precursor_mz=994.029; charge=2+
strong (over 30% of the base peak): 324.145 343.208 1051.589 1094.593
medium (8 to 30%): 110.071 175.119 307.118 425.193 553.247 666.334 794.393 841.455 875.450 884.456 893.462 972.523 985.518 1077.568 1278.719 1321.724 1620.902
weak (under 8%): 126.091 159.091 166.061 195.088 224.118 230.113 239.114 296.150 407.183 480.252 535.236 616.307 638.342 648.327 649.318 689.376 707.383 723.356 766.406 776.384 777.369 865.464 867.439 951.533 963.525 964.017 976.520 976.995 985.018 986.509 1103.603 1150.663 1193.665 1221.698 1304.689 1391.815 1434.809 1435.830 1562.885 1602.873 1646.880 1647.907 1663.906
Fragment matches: 175.119 = y1 +R, 343.208 = y3 +PA, 616.307 = y6 +SAD, 884.456 = y8 +PK[Carbamyl], 1094.593 = y10 +PI, 1193.665 = y11 +V, 1321.724 = y13 +GA, 1434.809 = y14 +L, 1663.906 = y16 +TQ, 324.145 = b2 +WH, 425.193 = b3 +T, 553.247 = b4 +Q, 666.334 = b5 +L, 723.356 = b6 +G, 794.393 = b7 +A, 893.462 = b8 +V, 1103.603 = b10 +PI, 867.439 = y8-NH3, 1077.568 = y10-NH3, 1304.689 = y13-NH3, 1646.880 = y16-NH3, 407.183 = b3-H2O, 535.236 = b4-H2O, 648.327 = b5-H2O, 776.384 = b7-H2O, 777.369 = b7-NH3, 875.450 = b8-H2O, 296.150 = a2, 638.342 = a5, 865.464 = a8, 985.018 = p-H2O++, 985.518 = p-NH3++, 230.113 = internal TQ, 239.114 = internal HT, 110.071 = Imm-H, 159.091 = Imm-W
Sequence: WHTQLGAVPIPK[Carbamyl]SADPAR
Reliability: 90%
Chemical formula: C89H139N27O25 | Theoretical neutral mass: 1986.0435 Da | Protein: Oxidoreductase (SCO7356, Q9KYM9) | Measured neutral mass: 1986.043 Da

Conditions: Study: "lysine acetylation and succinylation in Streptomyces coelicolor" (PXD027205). organism=Streptomyces coelicolor. Recorded for this sample: strain: M145; material: mycelium cells; medium: TSB with 50 mM glucose; time: log phase, 2 days. The enzyme used for digestion was trypsin. Instrument: Q Exactive HF-X; fragmentation: HCD.